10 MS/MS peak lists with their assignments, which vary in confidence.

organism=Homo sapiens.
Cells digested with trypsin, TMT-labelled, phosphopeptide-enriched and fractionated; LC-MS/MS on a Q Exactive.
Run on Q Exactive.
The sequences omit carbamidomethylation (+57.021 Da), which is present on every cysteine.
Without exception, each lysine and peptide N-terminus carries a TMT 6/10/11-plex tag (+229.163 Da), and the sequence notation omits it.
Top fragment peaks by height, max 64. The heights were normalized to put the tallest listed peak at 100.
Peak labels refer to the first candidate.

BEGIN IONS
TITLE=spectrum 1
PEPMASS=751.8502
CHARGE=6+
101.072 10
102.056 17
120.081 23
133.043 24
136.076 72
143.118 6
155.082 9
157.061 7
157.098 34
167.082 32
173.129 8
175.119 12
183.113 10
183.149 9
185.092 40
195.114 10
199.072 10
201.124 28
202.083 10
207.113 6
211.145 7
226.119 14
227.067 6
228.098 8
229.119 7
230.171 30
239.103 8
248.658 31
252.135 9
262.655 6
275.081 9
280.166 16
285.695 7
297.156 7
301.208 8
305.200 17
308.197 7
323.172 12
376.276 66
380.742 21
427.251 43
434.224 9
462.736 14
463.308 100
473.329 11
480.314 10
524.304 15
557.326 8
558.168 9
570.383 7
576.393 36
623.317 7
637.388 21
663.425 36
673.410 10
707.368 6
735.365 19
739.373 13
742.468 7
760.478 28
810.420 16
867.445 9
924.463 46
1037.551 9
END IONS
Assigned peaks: none made
Peptide matches: not identified

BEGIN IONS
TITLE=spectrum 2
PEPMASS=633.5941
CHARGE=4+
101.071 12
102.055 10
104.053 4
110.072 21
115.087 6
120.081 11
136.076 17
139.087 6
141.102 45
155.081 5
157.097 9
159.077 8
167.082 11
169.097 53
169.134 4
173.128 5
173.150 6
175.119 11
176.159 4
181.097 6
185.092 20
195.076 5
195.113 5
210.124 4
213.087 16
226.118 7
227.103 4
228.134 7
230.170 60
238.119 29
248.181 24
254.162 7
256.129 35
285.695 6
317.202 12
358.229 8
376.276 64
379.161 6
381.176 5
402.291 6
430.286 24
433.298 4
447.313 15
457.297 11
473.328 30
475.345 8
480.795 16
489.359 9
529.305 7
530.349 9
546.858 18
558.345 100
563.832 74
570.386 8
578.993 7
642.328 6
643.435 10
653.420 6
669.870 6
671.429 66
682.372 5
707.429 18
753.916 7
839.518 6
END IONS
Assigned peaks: none made
Peptide matches: unidentified

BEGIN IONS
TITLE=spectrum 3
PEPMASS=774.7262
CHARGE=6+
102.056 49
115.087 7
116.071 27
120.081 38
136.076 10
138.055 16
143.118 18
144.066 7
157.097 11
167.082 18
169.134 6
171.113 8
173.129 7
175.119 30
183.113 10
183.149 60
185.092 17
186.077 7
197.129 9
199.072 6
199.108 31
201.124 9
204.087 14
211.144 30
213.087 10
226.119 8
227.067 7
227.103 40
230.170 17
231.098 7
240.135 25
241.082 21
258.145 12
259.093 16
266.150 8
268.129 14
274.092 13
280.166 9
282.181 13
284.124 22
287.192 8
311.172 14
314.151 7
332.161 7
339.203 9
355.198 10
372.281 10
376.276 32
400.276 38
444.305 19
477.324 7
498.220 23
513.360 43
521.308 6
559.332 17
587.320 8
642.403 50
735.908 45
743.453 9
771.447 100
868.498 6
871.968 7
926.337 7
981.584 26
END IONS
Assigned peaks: none made
Peptide matches: none found

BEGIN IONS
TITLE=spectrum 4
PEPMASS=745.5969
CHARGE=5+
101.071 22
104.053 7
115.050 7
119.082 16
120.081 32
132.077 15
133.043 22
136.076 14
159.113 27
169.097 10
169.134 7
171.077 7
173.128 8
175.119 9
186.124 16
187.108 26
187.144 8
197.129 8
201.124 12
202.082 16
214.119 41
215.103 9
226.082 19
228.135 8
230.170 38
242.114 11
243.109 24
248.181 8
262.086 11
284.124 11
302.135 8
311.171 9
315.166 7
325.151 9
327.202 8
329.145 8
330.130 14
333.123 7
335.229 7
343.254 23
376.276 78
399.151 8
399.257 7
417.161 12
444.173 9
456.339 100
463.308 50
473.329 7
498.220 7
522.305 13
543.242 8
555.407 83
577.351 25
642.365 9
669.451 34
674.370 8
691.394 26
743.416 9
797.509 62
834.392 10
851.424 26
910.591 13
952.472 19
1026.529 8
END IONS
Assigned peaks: none made
Peptide matches: none found

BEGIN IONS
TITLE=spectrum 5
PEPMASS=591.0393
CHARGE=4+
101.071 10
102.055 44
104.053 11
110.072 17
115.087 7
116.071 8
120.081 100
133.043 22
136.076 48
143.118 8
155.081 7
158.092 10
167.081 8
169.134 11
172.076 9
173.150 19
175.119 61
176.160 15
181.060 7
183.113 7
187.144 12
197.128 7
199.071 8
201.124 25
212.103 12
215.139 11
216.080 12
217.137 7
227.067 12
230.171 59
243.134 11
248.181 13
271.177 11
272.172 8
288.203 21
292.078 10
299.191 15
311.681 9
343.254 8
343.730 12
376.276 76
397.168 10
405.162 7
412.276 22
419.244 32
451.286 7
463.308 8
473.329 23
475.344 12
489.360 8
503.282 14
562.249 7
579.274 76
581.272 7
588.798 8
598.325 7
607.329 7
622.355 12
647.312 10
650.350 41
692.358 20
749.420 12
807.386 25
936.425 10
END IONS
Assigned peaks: 102.055 -> imm. E, 104.053 -> imm. M, 120.081 -> imm. F, 133.043 -> imm. C(cam), 158.092 -> y1-NH3, 175.119 -> y1, 230.171 -> intact tag, 271.177 -> y2-NH3, 288.203 -> y2, 397.168 -> b1, 405.162 -> int ICM, 412.276 -> b2-H3PO4, 419.244 -> y3, 562.249 -> y4-NH3, 579.274 -> y4, 647.312 -> b10-H2O++, 692.358 -> y5, 807.386 -> y6, 936.425 -> y7
Peptide matches: {"S[Phospho]LPARDGGFTLEDICMLR with an M+1 precursor": "90%", "SLPARDGGFT[Phospho]LEDICMLR with an M+1 precursor": "10%"}
Positional isomers that this scan does not fully resolve.
Modifications: phosphorylation on S1
Bonds covered: 8 of 17
Organism: Homo sapiens
Stretches of unproven order: L2-L11

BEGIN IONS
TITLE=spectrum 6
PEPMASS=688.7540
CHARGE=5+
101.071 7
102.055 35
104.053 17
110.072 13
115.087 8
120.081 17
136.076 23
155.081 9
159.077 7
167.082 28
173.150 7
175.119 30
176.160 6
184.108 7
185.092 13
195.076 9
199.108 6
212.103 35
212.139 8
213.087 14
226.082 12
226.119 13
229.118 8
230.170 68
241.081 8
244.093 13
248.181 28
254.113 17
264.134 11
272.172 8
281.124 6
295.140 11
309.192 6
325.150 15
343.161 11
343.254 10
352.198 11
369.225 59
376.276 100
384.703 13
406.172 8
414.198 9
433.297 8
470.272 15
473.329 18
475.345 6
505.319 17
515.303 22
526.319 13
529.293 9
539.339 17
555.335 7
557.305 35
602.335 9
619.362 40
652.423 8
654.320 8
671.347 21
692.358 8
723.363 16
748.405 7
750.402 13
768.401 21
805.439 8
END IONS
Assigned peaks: none made
Peptide matches: none found

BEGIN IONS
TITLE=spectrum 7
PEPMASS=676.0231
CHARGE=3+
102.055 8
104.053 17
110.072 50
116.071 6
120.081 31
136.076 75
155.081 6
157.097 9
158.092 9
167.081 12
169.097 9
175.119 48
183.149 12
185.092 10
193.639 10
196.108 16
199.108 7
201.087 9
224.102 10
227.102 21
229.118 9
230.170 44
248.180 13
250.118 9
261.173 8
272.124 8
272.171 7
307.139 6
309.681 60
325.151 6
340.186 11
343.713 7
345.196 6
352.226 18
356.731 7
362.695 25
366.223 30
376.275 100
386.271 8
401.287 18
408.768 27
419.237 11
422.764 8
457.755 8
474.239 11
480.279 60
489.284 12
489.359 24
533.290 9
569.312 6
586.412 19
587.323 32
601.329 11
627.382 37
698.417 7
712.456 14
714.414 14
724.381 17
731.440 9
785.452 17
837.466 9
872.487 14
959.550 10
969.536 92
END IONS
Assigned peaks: 102.055 -> imm. E, 136.076 -> imm. Y, 157.097 -> int PS-CO, 158.092 -> y1-NH3, 167.081 -> int PS-H2O, 169.097 -> int AP, 175.119 -> y1, 185.092 -> int PS, 193.639 -> b1++, 199.108 -> int PE-CO, 227.102 -> int PE, 229.118 -> int ID, 230.170 -> intact tag, 272.124 -> int PSS, 309.681 -> b3-H3PO4++, 340.186 -> int PEL, 366.223 -> b4-H3PO4++, 386.271 -> b1, 401.287 -> y3, 422.764 -> b5-H3PO4++, 480.279 -> b6-H3PO4++, 627.382 -> y5, 698.417 -> y6, 731.440 -> b4-H3PO4, 785.452 -> y7, 872.487 -> y8, 959.550 -> b6-H3PO4, 969.536 -> y9
Peptide matches: {"RYS[Phospho]LIDPSSAPELLR": "99%"}
Modifications: phosphorylation on S3
Precursor error: -1.2 ppm
Bonds covered: 8 of 14
Stretches of unproven order: Y2-D6, P11-E12

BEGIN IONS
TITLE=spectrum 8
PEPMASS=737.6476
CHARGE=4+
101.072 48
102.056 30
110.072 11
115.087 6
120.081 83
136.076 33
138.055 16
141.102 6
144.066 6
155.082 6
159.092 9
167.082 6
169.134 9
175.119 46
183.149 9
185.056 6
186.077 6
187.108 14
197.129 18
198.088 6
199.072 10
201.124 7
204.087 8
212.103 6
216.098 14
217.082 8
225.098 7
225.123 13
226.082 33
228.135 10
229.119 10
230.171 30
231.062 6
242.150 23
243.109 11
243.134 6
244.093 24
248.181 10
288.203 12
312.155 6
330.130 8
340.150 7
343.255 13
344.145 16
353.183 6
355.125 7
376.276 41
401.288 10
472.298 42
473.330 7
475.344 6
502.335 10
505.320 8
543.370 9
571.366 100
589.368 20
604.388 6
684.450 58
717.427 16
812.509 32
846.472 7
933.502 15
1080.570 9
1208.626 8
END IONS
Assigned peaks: 101.072 -> imm. Q, 102.056 -> imm. E, 120.081 -> imm. F, 175.119 -> y1, 198.088 -> int QS-H2O, 199.072 -> int SE-H2O, 201.124 -> int EV-CO, 216.098 -> int QS, 217.082 -> int SE, 225.123 -> int EL-H2O, 226.082 -> int NE-H2O, 228.135 -> int VQ, 229.119 -> int EV, 230.171 -> intact tag, 231.062 -> int DD, 242.150 -> int LQ, 243.109 -> int QN, 243.134 -> int EL, 244.093 -> int NE, 288.203 -> y2, 330.130 -> int DDV, 343.255 -> b1, 344.145 -> int LDD, 401.288 -> y3, 472.298 -> b2, 502.335 -> y4, 543.370 -> a3, 571.366 -> b3, 589.368 -> y5, 684.450 -> b4, 717.427 -> y6, 812.509 -> b5, 846.472 -> y7, 933.502 -> y8, 1080.570 -> y9, 1208.626 -> y10
Peptide matches: {"IEVLQNELDDVQLQFSEQSTLIR with an M+1 precursor": "98%"}
Modifications: only the fixed ones
Bonds covered: 15 of 22
Organism: Homo sapiens
Stretches of unproven order: N6-L13

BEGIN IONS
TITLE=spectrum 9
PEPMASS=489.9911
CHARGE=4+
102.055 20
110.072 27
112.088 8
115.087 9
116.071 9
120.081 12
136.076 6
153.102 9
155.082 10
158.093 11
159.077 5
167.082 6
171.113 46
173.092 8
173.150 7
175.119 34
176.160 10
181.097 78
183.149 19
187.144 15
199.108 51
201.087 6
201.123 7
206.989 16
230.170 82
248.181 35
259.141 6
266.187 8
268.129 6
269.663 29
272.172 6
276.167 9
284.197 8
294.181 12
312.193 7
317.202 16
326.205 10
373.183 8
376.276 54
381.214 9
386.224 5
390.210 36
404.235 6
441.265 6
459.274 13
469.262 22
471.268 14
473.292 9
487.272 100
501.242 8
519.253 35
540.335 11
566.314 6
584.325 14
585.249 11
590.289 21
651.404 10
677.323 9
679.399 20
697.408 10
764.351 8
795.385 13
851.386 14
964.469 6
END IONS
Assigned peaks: 102.055 -> imm. E, 112.088 -> imm. R-NH3, 158.093 -> y1-NH3, 175.119 -> y1, 230.170 -> intact tag, 259.141 -> y2-NH3, 276.167 -> y2, 294.181 -> int LPT-H2O, 312.193 -> int LPT, 317.202 -> b1, 373.183 -> y3-NH3, 386.224 -> b2-H2O, 390.210 -> y3, 404.235 -> b2, 487.272 -> b3-H3PO4, 501.242 -> y4-H2O, 519.253 -> y4, 584.325 -> b4-H3PO4, 585.249 -> b3, 590.289 -> y5, 677.323 -> y6, 697.408 -> b5-H3PO4, 764.351 -> y7, 795.385 -> b5, 851.386 -> y8, 964.469 -> y9
Peptide matches: {"SST[Phospho]PLPTISSSAENTR": "85%", "SS[Phospho]TPLPTISSSAENTR": "10%"}
Positional isomers that this scan does not fully resolve.
Modifications: phosphorylation on T3
Precursor error: -2.6 ppm
Bonds covered: 13 of 15
Organism: Homo sapiens
Stretches of unproven order: P4-L5, P6-T7

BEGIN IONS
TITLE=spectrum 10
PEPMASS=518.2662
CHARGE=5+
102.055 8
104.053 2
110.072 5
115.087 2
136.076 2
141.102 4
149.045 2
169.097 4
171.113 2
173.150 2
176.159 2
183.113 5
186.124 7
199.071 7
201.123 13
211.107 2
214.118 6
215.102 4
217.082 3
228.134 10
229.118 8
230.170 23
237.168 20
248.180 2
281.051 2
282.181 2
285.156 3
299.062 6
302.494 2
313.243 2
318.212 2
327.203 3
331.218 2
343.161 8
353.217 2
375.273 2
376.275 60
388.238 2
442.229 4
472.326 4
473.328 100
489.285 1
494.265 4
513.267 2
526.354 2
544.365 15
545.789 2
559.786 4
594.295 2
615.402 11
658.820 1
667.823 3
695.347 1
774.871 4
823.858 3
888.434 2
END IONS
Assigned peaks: 102.055 -> imm. E, 104.053 -> imm. M, 141.102 -> int AP-CO, 169.097 -> int AP, 171.113 -> int VA, 186.124 -> int NV-CO, 199.071 -> int SE-H2O, 201.123 -> int EV-CO, 211.107 -> int EV-H2O, 214.118 -> int NV, 215.102 -> int VD, 217.082 -> int SE, 228.134 -> int LN, 229.118 -> int EV, 230.170 -> intact tag, 237.168 -> y2++, 285.156 -> int NVA, 327.203 -> int LNV, 331.218 -> b1, 343.161 -> int DLN, 376.275 -> y1, 388.238 -> b2, 442.229 -> int VDLN, 473.328 -> y2, 489.285 -> b3, 494.265 -> b7-H3PO4++, 526.354 -> y3-H2O, 544.365 -> y3, 559.786 -> b8-H3PO4++, 615.402 -> y4, 667.823 -> b10-H3PO4++, 774.871 -> b12-H3PO4++, 823.858 -> b12++, 888.434 -> b14-H3PO4++
Peptide matches: {"TGTCRIS[Phospho]MSEVDLNVAAPK": "95%"}
Modifications: phosphorylation on S7
Precursor error: -0.2 ppm
Bonds covered: 8 of 18
Organism: Homo sapiens
Stretches of unproven order: C4-D12, L13-V15